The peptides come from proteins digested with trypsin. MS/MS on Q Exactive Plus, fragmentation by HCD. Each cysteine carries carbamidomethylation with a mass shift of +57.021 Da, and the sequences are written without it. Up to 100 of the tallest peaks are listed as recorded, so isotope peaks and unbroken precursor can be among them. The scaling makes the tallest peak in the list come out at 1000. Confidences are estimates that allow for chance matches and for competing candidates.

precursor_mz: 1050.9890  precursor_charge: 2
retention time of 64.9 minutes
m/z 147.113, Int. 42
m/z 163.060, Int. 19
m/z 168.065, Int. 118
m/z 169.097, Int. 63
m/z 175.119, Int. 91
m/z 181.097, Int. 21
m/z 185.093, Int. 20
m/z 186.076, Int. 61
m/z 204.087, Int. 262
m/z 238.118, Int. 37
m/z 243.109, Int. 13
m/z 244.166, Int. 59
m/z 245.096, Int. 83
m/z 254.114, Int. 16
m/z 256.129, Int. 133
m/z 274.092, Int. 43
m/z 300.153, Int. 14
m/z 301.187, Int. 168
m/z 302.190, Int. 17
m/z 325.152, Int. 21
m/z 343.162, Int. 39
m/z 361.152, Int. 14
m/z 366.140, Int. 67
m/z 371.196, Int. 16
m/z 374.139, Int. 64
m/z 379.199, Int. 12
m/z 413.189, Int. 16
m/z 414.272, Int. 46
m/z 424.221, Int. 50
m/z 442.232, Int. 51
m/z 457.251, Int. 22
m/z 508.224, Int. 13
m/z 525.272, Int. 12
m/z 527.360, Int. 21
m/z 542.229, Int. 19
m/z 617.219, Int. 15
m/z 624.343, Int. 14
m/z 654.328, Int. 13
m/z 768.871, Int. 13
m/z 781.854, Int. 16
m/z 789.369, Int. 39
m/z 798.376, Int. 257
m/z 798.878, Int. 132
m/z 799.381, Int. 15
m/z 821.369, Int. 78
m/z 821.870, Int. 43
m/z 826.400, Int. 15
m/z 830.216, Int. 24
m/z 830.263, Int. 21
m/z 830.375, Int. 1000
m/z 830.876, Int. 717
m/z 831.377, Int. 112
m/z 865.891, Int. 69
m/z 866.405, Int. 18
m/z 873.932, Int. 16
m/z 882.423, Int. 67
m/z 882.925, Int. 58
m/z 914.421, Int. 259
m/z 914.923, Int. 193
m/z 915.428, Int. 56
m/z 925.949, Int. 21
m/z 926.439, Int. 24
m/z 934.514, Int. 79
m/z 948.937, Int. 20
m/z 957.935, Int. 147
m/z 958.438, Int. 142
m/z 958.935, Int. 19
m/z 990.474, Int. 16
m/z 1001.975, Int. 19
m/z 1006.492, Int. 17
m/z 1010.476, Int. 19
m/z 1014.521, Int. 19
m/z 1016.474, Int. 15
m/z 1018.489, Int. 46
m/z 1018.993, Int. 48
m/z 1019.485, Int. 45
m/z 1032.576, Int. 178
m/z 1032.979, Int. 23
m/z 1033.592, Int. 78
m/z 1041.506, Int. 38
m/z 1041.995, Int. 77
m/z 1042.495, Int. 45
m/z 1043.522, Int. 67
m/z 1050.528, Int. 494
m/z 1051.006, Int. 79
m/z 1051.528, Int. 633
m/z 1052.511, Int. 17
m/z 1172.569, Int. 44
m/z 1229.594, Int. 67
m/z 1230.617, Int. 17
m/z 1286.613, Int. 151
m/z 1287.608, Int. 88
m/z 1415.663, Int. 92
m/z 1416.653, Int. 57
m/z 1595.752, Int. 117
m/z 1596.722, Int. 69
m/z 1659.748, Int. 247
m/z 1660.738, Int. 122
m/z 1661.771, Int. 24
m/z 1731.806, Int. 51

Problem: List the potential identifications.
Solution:
1) VSSPAPM[+15.9949]EGGEEEEELLGPK | 99%

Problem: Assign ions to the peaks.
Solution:
147.113 → y1
244.166 → y2
301.187 → y3
414.272 → y4
527.360 → y5
1043.522 → y9
1172.569 → y10
1229.594 → y11
1286.613 → y12
1415.663 → y13
781.854 → y14^2
1659.748 → y15
830.375 → y15^2
865.891 → y16^2
914.421 → y17^2
957.935 → y18^2
371.196 → b4
442.232 → b5
1595.752 → y15-64
798.376 → y15-64^2
821.369 → y15-18^2
882.423 → y17-64^2
948.937 → y18-18^2
169.097 → b2-18
256.129 → b3-18
424.221 → b5-18
1018.993 → parent-64^2
1041.995 → parent-18^2
185.093 → internal-SP
245.096 → internal-PM[+15.9949]
343.162 → internal-SSPA
374.139 → internal-PM[+15.9949]E
413.189 → internal-PAPM[+15.9949]
542.229 → internal-PAPM[+15.9949]E
302.190 → y3 M+1
798.878 → y15-64^2 M+1
799.381 → y15-64^2 M+2
821.870 → y15-18^2 M+1
830.876 → y15^2 M+1
831.377 → y15^2 M+2
882.925 → y17-64^2 M+1
914.923 → y17^2 M+1
915.428 → y17^2 M+2
958.438 → y18^2 M+1
958.935 → y18^2 M+2
1042.495 → parent-18^2 M+1
1287.608 → y12 M+1
1660.738 → y15 M+1

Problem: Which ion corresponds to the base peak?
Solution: The peak at m/z 830.375 comes from y15^2, that is, the last 15 residues (PMEGGEEEEELLGPK), charge 2+.

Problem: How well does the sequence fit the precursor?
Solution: We calculate m/z 1050.9857, so the error is +3.1 ppm.